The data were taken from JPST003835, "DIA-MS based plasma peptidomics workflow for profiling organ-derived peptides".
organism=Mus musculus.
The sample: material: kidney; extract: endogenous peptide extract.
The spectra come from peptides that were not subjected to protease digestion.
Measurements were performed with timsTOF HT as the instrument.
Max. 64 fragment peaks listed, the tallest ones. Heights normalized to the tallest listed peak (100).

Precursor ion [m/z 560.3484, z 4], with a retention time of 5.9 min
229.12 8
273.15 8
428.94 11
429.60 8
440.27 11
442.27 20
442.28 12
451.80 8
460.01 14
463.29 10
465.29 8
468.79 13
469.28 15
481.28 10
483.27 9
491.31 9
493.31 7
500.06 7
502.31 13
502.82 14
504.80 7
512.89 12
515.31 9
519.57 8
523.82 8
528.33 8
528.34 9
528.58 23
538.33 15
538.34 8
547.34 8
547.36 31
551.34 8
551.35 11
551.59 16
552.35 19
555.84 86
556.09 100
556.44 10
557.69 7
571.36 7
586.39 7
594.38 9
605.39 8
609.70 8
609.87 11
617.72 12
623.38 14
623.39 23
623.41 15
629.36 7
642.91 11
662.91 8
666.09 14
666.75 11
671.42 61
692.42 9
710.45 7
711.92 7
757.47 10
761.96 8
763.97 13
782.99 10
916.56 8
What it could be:
  ELKAKAAGKGPLATGGIKKSGKK - 0.90
Modifications: none; Elemental formula: C99H180N30O28; Monoisotopic mass: 2237.3583 Da; Explained intensity: 52%; Backbone bonds with an ion: 10 of 22; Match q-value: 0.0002; Taxon: Mus musculus
Peaks accounted for: 428.94 -> y13^3+, 440.27 -> b9-18^2+, 442.27 -> b4, 451.80 -> y9^2+, 468.79 -> b10-18^2+, 469.28 -> b10-17^2+, 493.31 -> y10-18^2+, 502.31 -> y10^2+, 547.36 -> y5, 552.35 -> b5-18, 555.84 -> precursor-18^4+, 556.09 -> precursor-17^4+, 594.38 -> y12^2+, 609.87 -> b13-17^2+, 623.38 -> y20^3+, 642.91 -> y13^2+, 662.91 -> y14-17^2+, 666.09 -> y21^3+, 671.42 -> y14^2+, 763.97 -> y16^2+